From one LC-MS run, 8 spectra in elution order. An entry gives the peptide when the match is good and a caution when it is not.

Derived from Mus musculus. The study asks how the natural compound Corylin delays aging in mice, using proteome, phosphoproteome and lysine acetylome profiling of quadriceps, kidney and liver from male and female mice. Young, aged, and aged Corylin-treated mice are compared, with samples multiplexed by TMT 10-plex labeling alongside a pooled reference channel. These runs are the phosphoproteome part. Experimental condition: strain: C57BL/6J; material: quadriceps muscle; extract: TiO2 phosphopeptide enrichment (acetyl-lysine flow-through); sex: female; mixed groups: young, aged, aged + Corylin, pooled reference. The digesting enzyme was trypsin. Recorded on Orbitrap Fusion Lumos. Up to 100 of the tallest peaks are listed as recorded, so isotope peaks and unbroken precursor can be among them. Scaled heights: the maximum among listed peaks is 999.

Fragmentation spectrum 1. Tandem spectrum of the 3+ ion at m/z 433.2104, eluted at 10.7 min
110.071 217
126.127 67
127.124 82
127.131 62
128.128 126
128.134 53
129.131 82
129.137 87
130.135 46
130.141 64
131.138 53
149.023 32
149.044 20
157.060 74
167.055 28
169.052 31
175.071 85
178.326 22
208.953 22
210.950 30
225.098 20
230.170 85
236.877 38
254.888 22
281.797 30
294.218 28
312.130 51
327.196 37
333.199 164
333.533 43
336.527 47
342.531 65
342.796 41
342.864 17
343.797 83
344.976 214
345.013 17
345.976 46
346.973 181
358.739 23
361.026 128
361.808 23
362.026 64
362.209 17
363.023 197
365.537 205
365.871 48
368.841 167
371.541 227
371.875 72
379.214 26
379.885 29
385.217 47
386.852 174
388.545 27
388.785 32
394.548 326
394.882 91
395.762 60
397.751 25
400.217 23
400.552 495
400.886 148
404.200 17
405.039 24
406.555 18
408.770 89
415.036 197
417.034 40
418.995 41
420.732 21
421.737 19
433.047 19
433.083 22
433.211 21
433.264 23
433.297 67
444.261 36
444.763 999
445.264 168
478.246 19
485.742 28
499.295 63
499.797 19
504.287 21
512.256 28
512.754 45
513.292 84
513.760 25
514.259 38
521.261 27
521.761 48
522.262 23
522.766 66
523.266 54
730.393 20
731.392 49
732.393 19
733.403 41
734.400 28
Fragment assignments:
294.218: b1^2 +(+229.16)-K(+229.16)
358.739: b2^2 +E
444.763: b4^2 +GD
513.292: b5^2 +H
175.071: y2-H3PO4
312.130: y3-H3PO4
504.287: b5-H2O^2
400.552: precursor-H3PO4^3
433.211: precursor^3
110.071: imm. H
230.170: tag ion
126.127: reporter
127.124: reporter
127.131: reporter
128.128: reporter
128.134: reporter
129.131: reporter
129.137: reporter
130.135: reporter
130.141: reporter
131.138: reporter
400.886: precursor-H3PO4^3 isotope
445.264: b4^2 isotope
Candidate peptides: {"(+229.16)-K(+229.16)EGDHS(+79.97)S": "very likely", "(+229.16)-K(+229.16)EGDHSS(+79.97)": "long shot"}
Mods: a TMT 6/10/11-plex tag on the N-terminus, a TMT 6/10/11-plex tag on K1 and phosphorylation on S6 | Share of listed intensity explained: 41% | Species: Mus musculus

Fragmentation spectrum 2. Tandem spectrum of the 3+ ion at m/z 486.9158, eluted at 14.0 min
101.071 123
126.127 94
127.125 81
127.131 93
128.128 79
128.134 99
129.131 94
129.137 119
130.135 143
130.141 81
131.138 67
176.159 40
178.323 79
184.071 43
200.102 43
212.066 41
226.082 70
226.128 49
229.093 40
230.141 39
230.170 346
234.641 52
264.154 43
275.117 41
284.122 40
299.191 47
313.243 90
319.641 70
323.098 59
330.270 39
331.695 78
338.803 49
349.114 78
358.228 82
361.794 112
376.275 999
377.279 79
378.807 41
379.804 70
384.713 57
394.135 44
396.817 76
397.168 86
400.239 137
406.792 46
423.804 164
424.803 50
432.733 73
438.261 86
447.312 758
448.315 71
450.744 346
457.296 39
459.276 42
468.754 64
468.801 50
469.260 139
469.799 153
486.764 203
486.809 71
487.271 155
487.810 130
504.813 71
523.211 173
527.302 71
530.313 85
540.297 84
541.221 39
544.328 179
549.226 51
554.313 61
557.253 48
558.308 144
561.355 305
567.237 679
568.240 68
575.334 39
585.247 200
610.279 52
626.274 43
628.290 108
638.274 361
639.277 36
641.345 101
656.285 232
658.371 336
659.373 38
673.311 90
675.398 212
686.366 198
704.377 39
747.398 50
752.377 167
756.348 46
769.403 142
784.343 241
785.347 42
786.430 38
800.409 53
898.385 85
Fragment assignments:
376.275: y1 +K(+229.16)
447.312: y2 +A
561.355: y3 +N
675.398: y4 +N
397.168: b1 +(+229.16)-S(+79.97)
585.247: b3 +TS
656.285: b4 +A
784.343: b5 +Q
898.385: b6 +N
544.328: y3-NH3
658.371: y4-NH3
786.430: y5-NH3
400.239: b2-H3PO4
567.237: b3-H2O
558.308: b4-H3PO4
638.274: b4-H2O
686.366: b5-H3PO4
800.409: b6-H3PO4
557.253: a3
628.290: a4
756.348: a5
200.102: AQ internal
229.093: NN internal
101.071: imm. Q
230.170: tag ion
126.127: reporter
127.125: reporter
127.131: reporter
128.128: reporter
128.134: reporter
129.131: reporter
129.137: reporter
130.135: reporter
130.141: reporter
131.138: reporter
377.279: y1 isotope
448.315: y2 isotope
568.240: b3-H2O isotope
639.277: b4-H2O isotope
659.373: y4-NH3 isotope
785.347: b5 isotope
Candidate peptides: {"(+229.16)-S(+79.97)TSAQNNAK(+229.16)": "near certain"}
Mods: a TMT 6/10/11-plex tag on the N-terminus, phosphorylation on S1 and a TMT 6/10/11-plex tag on K9 | Share of listed intensity explained: 61% | Species: Mus musculus

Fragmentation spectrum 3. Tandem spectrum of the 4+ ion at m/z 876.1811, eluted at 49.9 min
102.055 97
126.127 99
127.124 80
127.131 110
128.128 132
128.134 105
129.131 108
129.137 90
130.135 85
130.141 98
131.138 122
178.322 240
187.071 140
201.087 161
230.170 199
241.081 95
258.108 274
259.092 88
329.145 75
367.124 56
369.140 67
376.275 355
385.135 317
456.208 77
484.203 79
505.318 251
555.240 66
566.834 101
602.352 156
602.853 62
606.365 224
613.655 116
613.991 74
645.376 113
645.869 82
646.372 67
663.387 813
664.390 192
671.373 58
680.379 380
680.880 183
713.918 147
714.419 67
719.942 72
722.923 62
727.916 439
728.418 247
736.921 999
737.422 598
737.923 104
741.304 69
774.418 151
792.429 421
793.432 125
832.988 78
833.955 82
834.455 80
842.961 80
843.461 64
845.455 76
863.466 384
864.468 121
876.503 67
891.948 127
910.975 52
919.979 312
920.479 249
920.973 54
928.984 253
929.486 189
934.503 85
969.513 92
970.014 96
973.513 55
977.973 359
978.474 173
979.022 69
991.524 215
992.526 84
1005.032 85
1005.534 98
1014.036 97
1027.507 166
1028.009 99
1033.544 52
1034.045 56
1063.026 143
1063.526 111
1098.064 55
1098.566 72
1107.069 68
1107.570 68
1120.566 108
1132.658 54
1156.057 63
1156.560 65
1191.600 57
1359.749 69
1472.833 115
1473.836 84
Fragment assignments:
376.275: y1 +K(+229.16)
505.318: y2 +E
606.365: y3 +T
663.387: y4 +G
792.429: y5 +E
863.466: y6 +A
934.503: y7 +A
991.524: y8 +G
1120.566: y9 +E
1191.600: y10 +A
1132.658: b6
566.834: b6^2
602.352: b7^2 +A
645.869: b8^2 +S
891.948: b12^2
977.973: b14^2 +GD
1027.507: b15^2 +V
1063.026: b16^2 +A
1156.057: b18^2 +GE
645.376: y4-H2O
774.418: y5-H2O
845.455: y6-H2O
973.513: y8-H2O
1359.749: b9-H3PO4
680.379: b9-H3PO4^2
1472.833: b10-H3PO4
736.921: b10-H3PO4^2
842.961: b12-H3PO4^2
928.984: b14-H3PO4^2
1014.036: b16-H3PO4^2
1107.069: b18-H3PO4^2
187.071: GE internal
201.087: EA internal
241.081: EE-H2O internal
258.108: AGE internal
259.092: EE internal
329.145: AGEA internal
385.135: PN(+0.98)GD internal
484.203: PN(+0.98)GDV internal
555.240: PN(+0.98)GDVA internal
102.055: imm. E
230.170: tag ion
126.127: reporter
127.124: reporter
127.131: reporter
128.128: reporter
128.134: reporter
129.131: reporter
129.137: reporter
130.135: reporter
130.141: reporter
131.138: reporter
602.853: b7^2 isotope
646.372: b8^2 isotope
664.390: y4 isotope
680.880: b9-H3PO4^2 isotope
737.422: b10-H3PO4^2 isotope
737.923: b10-H3PO4^2 2nd isotope
793.432: y5 isotope
843.461: b12-H3PO4^2 isotope
864.468: y6 isotope
929.486: b14-H3PO4^2 isotope
978.474: b14^2 isotope
992.526: y8 isotope
1028.009: b15^2 isotope
1063.526: b16^2 isotope
1107.570: b18-H3PO4^2 isotope
1156.560: b18^2 isotope
1473.836: b10-H3PO4 isotope
Candidate peptides: {"(+229.16)-VTK(+229.16)SEEASS(+79.97)LPN(+0.98)GDVAGEAEGAAEGTEK(+229.16)": "very likely"}
Mods: a TMT 6/10/11-plex tag on the N-terminus, a TMT 6/10/11-plex tag on K3, phosphorylation on S9, deamidation on N12 and a TMT 6/10/11-plex tag on K28 | Share of listed intensity explained: 77% | Species: Mus musculus

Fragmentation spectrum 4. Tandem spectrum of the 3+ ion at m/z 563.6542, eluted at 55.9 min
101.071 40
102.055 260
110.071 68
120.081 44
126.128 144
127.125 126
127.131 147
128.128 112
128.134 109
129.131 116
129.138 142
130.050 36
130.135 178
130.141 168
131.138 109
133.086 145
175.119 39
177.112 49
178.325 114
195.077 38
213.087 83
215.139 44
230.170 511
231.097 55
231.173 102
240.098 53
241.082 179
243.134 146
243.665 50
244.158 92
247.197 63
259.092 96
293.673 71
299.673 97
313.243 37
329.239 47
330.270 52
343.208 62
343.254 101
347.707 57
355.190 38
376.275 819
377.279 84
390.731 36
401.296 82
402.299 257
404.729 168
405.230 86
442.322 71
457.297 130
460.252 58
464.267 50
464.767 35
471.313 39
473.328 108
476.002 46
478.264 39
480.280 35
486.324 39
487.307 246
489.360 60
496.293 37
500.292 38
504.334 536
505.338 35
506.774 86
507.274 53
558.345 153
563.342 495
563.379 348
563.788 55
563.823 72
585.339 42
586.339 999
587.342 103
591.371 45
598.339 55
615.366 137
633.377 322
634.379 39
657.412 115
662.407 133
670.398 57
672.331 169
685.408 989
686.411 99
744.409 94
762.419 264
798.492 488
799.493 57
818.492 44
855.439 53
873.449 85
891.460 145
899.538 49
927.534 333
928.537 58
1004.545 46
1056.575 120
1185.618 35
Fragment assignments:
376.275: y1 +K(+229.16)
504.334: y2 +Q
633.377: y3 +E
762.419: y4 +E
891.460: y5 +E
1004.545: y6 +L
343.254: b1 +(+229.16)-L
457.297: b2 +N
586.339: b3 +Q(+0.98)
685.408: b4 +V
798.492: b5 +L
927.534: b6 +E
1056.575: b7 +E
1185.618: b8 +E
486.324: y2-H2O
487.307: y2-NH3
244.158: y2-NH3^2
615.366: y3-H2O
744.409: y4-H2O
873.449: y5-H2O
558.345: a3
657.412: a4
899.538: a6
215.139: LE-CO internal
231.097: EE-CO internal
241.082: EE-H2O internal
243.134: LE internal
259.092: EE internal
101.071: imm. Q
102.055: imm. E
230.170: tag ion
126.128: reporter
127.125: reporter
127.131: reporter
128.128: reporter
128.134: reporter
129.131: reporter
129.138: reporter
130.135: reporter
130.141: reporter
131.138: reporter
231.173: tag ion isotope
377.279: y1 isotope
505.338: y2 isotope
587.342: b3 isotope
634.379: y3 isotope
686.411: b4 isotope
799.493: b5 isotope
928.537: b6 isotope
Candidate peptides: {"(+229.16)-LNQ(+0.98)VLEEEQK(+229.16)": "near certain"}
Mods: a TMT 6/10/11-plex tag on the N-terminus, deamidation on Q3 and a TMT 6/10/11-plex tag on K10 | Share of listed intensity explained: 70% | Species: Mus musculus

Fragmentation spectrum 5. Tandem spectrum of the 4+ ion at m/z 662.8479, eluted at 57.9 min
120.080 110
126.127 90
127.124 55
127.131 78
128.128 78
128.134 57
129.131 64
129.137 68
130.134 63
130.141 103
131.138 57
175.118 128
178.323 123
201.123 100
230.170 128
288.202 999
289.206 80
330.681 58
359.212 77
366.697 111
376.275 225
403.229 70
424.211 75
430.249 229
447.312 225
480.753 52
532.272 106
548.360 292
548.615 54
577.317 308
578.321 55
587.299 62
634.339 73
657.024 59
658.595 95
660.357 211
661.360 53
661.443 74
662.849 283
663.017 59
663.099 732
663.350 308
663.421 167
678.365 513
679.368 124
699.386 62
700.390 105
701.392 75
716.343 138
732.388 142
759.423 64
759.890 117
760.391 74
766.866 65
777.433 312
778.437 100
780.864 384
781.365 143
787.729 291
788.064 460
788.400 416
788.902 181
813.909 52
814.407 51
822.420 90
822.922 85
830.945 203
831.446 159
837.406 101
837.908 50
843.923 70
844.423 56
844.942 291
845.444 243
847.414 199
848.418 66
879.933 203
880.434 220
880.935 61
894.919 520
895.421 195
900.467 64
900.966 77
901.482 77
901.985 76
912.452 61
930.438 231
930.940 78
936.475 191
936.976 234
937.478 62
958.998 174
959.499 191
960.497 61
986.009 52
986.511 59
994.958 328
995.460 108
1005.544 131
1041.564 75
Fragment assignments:
175.118: y1 +R
288.202: y2 +L
403.229: y3 +D
532.272: y4 +E
732.388: y5 +K(+72.02)
366.697: y5^2
847.414: y6 +D
424.211: y6^2
480.753: y7^2 +I
822.420: y13^2
548.615: y13^3
879.933: y14^2 +D
936.475: y15^2 +I
986.009: y16^2 +V
359.212: b1 +(+229.16)-E
430.249: b2 +A
577.317: b3 +F
678.365: b4 +T
777.433: b5 +V
1005.544: b7 +ID
759.890: b11^2
844.942: b13^2 +GI
901.482: b14^2 +I
958.998: b15^2 +D
787.729: b18^3 +K(+72.02)ED
813.909: y13-NH3^2
660.357: b4-H2O
759.423: b5-H2O
658.595: precursor-NH3^4
662.849: precursor^4
201.123: TV internal
120.080: imm. F
230.170: tag ion
126.127: reporter
127.124: reporter
127.131: reporter
128.128: reporter
128.134: reporter
129.131: reporter
129.137: reporter
130.134: reporter
130.141: reporter
131.138: reporter
289.206: y2 isotope
578.321: b3 isotope
661.360: b4-H2O isotope
663.099: precursor^4 isotope
663.350: precursor^4 2nd isotope
679.368: b4 isotope
760.391: b11^2 isotope
778.437: b5 isotope
788.064: b18^3 isotope
788.400: b18^3 2nd isotope
814.407: y13-NH3^2 isotope
822.922: y13^2 isotope
845.444: b13^2 isotope
848.418: y6 isotope
880.434: y14^2 isotope
880.935: y14^2 2nd isotope
901.985: b14^2 isotope
936.976: y15^2 isotope
937.478: y15^2 2nd isotope
959.499: b15^2 isotope
986.511: y16^2 isotope
Candidate peptides: {"(+229.16)-EAFTVIDQNRDGIIDK(+72.02)EDLR": "likely"}

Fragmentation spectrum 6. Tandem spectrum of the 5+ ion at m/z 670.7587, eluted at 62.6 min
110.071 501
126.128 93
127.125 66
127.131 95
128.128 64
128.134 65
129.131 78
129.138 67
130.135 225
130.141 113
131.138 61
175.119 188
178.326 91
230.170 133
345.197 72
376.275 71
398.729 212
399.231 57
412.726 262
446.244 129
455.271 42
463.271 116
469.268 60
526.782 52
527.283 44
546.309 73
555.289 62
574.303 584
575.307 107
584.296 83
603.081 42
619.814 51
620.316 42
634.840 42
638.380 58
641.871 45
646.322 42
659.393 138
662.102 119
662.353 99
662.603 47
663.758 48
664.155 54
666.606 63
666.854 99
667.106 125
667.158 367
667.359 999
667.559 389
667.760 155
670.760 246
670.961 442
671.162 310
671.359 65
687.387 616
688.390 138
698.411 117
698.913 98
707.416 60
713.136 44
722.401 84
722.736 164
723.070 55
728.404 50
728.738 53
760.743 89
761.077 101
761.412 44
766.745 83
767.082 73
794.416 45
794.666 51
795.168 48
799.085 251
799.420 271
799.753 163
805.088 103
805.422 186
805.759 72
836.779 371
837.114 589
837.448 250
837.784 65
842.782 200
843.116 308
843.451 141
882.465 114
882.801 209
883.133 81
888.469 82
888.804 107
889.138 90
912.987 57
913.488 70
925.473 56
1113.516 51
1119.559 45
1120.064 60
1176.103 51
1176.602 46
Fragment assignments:
175.119: y1 +R
728.404: y17^3
766.745: y18^3 +D
805.088: y19^3 +D
842.782: y20^3 +L
888.469: y21^3 +H
345.197: b1 +(+229.16)-D
446.244: b2 +T
574.303: b3 +Q
687.387: b4 +L
412.726: b5^2 +H
469.268: b6^2 +L
526.782: b7^2 +D
584.296: b8^2 +D
619.814: b9^2 +A
546.309: a3
659.393: a4
667.158: precursor-H2O^5
670.760: precursor^5
455.271: LRGQ internal
110.071: imm. H
230.170: tag ion
126.128: reporter
127.125: reporter
127.131: reporter
128.128: reporter
128.134: reporter
129.131: reporter
129.138: reporter
130.135: reporter
130.141: reporter
131.138: reporter
527.283: b7^2 isotope
575.307: b3 isotope
620.316: b9^2 isotope
667.359: precursor-H2O^5 isotope
667.559: precursor-H2O^5 2nd isotope
667.760: precursor-H2O^5 3rd isotope
670.961: precursor^5 isotope
671.162: precursor^5 2nd isotope
671.359: precursor^5 3rd isotope
688.390: b4 isotope
728.738: y17^3 isotope
767.082: y18^3 isotope
805.422: y19^3 isotope
805.759: y19^3 2nd isotope
843.116: y20^3 isotope
843.451: y20^3 2nd isotope
888.804: y21^3 isotope
889.138: y21^3 2nd isotope
Candidate peptides: {"(+229.16)-DTQLHLDDALRGQDD(-18.01)LK(+229.16)EQLAMVER": "long shot", "(+229.16)-DTQLHLDDALRGQD(-18.01)DLK(+229.16)EQLAMVER": "long shot", "(+229.16)-DTQLHLDDALRGQDDLK(+229.16)E(-18.01)QLAMVER": "long shot", "(+229.16)-DTQLHLDDALRGQDDLK(+229.16)EQLAMVE(-18.01)R": "long shot"}

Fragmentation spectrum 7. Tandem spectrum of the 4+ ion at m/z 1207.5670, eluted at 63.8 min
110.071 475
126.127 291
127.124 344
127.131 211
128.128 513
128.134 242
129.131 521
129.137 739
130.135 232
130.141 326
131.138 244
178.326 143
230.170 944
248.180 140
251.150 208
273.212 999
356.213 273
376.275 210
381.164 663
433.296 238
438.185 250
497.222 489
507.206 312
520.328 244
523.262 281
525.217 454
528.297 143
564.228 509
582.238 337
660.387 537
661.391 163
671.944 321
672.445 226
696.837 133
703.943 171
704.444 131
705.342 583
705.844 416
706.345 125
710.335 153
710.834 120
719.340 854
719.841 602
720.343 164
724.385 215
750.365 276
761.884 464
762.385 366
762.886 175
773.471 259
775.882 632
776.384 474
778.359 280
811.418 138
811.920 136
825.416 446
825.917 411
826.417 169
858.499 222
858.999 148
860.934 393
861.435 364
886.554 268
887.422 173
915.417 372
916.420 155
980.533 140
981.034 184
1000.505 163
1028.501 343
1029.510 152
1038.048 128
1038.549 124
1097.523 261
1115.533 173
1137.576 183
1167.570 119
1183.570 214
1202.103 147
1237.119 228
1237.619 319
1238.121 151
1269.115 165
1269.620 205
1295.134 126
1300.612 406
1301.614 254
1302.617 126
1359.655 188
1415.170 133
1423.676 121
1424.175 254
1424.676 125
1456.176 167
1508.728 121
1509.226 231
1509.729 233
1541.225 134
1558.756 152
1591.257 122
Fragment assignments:
376.275: y1 +K(+229.16)
433.296: y2 +G
520.328: y3 +S
724.385: y5 +GM(+15.99)
703.943: y9^2
719.340: b18^3
660.387: y5-CH4SO
773.471: y6-CH4SO
886.554: y7-CH4SO
671.944: y9-CH4SO^2
1269.115: y19-H2O^2
1456.176: y22-NH3^2
110.071: imm. H
230.170: tag ion
126.127: reporter
127.124: reporter
127.131: reporter
128.128: reporter
128.134: reporter
129.131: reporter
129.137: reporter
130.135: reporter
130.141: reporter
131.138: reporter
661.391: y5-CH4SO isotope
672.445: y9-CH4SO^2 isotope
704.444: y9^2 isotope
1269.620: y19-H2O^2 isotope
Candidate peptides: {"(+229.16)-C(+45.99)GS(+79.97)GPVHISGQHLVAVEEDAESEDEDEEDVK(+229.16)LLGM(+15.99)SGK(+229.16) picked at isotope +2": "toss-up", "(+229.16)-C(+45.99)GSGPVHISGQHLVAVEEDAES(+79.97)EDEDEEDVK(+229.16)LLGM(+15.99)SGK(+229.16) picked at isotope +2": "long shot", "(+229.16)-C(+45.99)GSGPVHIS(+79.97)GQHLVAVEEDAESEDEDEEDVK(+229.16)LLGM(+15.99)SGK(+229.16) picked at isotope +2": "long shot"}

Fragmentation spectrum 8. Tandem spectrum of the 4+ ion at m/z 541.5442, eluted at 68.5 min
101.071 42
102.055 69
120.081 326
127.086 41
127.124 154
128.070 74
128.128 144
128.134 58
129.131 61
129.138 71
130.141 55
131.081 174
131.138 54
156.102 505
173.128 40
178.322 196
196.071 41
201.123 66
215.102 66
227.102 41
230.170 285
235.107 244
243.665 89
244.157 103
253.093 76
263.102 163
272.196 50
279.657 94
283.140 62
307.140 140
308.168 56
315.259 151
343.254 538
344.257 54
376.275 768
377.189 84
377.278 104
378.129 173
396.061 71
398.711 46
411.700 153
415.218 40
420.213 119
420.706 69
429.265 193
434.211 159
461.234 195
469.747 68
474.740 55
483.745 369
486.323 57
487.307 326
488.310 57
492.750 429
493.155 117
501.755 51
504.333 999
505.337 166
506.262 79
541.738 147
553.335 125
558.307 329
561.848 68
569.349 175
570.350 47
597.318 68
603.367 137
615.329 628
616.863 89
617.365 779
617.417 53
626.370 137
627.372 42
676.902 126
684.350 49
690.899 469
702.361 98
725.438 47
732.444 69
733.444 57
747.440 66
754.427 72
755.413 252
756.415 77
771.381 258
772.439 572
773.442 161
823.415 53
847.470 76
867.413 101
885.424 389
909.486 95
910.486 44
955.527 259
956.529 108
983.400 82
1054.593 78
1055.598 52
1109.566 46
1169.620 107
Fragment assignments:
376.275: y1 +K(+229.16)
504.333: y2 +Q
617.417: y3 +I
732.444: y4 +D
847.470: y5 +D
1109.566: y7 +DF
343.254: b1 +(+229.16)-I
569.349: b3 +PE
626.370: b4 +G
755.413: b5 +E
955.527: b6 +K(+72.02)
1054.593: b7 +V
1169.620: b8 +D
486.323: y2-H2O
487.307: y2-NH3
244.157: y2-NH3^2
315.259: a1
378.129: DFD internal
415.218: K(+72.02)VD internal
493.155: DFDD internal
101.071: imm. Q
102.055: imm. E
120.081: imm. F
230.170: tag ion
127.124: reporter
128.128: reporter
128.134: reporter
129.131: reporter
129.138: reporter
130.141: reporter
131.138: reporter
344.257: b1 isotope
377.278: y1 isotope
488.310: y2-NH3 isotope
505.337: y2 isotope
570.350: b3 isotope
627.372: b4 isotope
733.444: y4 isotope
756.415: b5 isotope
956.529: b6 isotope
1055.598: b7 isotope
Candidate peptides: {"(+229.16)-IPEGEK(+72.02)VDFDDIQK(+229.16)": "likely"}